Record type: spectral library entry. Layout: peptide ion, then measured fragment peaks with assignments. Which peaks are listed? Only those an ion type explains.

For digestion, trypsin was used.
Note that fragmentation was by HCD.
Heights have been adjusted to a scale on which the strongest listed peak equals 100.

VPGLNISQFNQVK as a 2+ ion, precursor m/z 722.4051
{101.072, 37} imm. Q
{120.081, 100} imm. F
{129.102, 67} y1-H2O
{130.087, 38} y1-NH3
{147.113, 72} y1
{169.134, 41} a2
{197.129, 37} b2
{268.165, 28} internal-PGL
{382.209, 29} y6²⁺
{672.869, 81} y12²⁺
{850.442, 67} y7
{1077.575, 40} y9
Assignment confidence: 0.99